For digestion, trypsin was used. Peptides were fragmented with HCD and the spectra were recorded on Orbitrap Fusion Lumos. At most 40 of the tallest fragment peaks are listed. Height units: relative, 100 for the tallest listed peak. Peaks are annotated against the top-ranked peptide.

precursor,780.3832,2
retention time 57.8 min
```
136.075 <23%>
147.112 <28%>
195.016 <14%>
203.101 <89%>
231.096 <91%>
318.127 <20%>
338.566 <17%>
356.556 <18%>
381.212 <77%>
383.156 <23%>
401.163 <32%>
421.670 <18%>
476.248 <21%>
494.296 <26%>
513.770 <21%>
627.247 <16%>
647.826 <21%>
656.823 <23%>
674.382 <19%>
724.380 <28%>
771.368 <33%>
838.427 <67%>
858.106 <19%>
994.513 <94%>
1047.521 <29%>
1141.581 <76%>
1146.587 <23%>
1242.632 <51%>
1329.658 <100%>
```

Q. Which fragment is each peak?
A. 147.112 y1, 203.101 a2, 231.096 b2, 318.127 b3, 381.212 y3, 401.163 b4-H2O, 494.296 y4, 656.823 y11-NH3²⁺, 724.380 y6, 771.368 prec-H2O²⁺, 838.427 y7, 994.513 y8, 1141.581 y9, 1242.632 y10, 1329.658 y11

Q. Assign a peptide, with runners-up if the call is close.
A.
#1 TESTFK[Formyl]NTEISFK, 0.90

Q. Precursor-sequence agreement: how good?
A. That is an error of +0.2 ppm, since the calculated m/z is 780.3830.

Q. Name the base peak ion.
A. m/z 1329.658 = y11; the last 11 residues (STFKNTEISFK), charge 1+.

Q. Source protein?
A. Myelin P2 protein (PMP2, P02689), residues 54 to 66.

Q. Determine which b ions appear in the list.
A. b2 and b3.